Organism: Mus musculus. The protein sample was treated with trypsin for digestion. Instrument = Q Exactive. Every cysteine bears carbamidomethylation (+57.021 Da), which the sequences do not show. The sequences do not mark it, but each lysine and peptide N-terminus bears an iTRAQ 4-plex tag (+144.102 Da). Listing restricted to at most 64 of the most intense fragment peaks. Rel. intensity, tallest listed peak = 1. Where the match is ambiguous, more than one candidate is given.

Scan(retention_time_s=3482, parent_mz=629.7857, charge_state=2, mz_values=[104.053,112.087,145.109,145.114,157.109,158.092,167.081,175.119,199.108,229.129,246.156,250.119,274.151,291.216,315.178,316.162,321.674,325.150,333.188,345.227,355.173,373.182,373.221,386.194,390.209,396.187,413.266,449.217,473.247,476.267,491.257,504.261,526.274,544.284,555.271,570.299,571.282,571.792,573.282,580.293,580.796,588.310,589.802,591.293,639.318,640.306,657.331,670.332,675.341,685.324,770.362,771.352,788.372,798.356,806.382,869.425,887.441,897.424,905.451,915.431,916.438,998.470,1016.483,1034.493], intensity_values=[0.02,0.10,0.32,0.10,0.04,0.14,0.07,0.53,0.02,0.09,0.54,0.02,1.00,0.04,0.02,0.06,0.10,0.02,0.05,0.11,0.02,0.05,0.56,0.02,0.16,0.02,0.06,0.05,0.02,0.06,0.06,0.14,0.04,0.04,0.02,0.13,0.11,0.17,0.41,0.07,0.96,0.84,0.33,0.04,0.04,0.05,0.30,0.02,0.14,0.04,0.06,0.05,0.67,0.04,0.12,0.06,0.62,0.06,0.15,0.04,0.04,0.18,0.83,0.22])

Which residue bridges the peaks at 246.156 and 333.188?
Peak-to-peak difference 87.032; matches serine (S), residue mass 87.032.

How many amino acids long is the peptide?
10 residues long.

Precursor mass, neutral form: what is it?
From (m/z − 1.00728) × 2 we get 1257.557 Da.

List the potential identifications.
EVMS(+79.97)PTGSAR [99%]

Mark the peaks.
imm M (104.05), imm R-17 (112.09), whole tag (145.11), y1-18 (157.11), y1-17 (158.09), y1 (175.12), int PT (199.11), y2-17 (229.13), y2 (246.16), b1 (274.15), y3-18 (315.18), y3-17 (316.16), y3 (333.19), a2 (345.23), y4-17 (373.18), b2 (373.22), y4 (390.21), y5-18 (473.25), a3 (476.27), y5 (491.26), b3 (504.26), y6-18 (570.30), y6-17 (571.28), b4-98 (573.28), p-98^2 (580.80), y6 (588.31), y7-98 (657.33), b5-98 (670.33), y8-98 (788.37), y9-98 (887.44), b8-98 (915.43), b8-98+i (916.44)